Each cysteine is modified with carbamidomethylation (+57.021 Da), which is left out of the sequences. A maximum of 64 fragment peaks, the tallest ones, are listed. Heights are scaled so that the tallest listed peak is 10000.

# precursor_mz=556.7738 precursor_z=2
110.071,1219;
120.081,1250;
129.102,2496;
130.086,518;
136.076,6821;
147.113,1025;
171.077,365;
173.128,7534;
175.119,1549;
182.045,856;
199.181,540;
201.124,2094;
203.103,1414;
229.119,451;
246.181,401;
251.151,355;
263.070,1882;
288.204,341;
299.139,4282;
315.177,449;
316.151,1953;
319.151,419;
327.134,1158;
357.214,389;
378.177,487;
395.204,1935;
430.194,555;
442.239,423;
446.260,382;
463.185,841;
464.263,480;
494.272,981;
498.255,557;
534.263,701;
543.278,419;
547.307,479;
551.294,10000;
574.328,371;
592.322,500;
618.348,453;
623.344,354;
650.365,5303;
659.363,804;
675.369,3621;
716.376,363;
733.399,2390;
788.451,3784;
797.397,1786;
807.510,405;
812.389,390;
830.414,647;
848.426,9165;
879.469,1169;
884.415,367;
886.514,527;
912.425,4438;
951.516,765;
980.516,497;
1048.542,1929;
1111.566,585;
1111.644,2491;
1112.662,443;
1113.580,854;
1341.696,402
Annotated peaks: 175.119: y1; 395.204: y3; 494.272: y4; 551.294: y5; 650.365: y6; 797.397: y7; 912.425: y8; 201.124: b2; 316.151: b3; 463.185: b4; 378.177: y3-17; 534.263: y5-17; 733.399: y7-64; 848.426: y8-64; 498.255: b5-64; 173.128: a2; 229.119: int(LD); 263.070: int(DM[+15.9949]); 136.076: immonium Y
Possible peptides:
1) SLDM[+15.9949]VGVGYR (confidence 99%)
Theoretical neutral mass: 1111.5332 Da; Precursor error: -0.1 ppm; Intensity explained: 59%; Observed mass: 1111.533 Da; Order taken from the database: S1-L2, G8-Y9

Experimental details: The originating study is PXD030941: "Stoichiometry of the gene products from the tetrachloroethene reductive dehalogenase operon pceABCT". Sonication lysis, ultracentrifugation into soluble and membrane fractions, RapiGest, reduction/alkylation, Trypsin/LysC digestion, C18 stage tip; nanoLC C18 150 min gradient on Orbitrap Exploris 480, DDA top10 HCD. Enzymatic digestion was performed using trypsin. The instrument in this experiment was Orbitrap Exploris 480.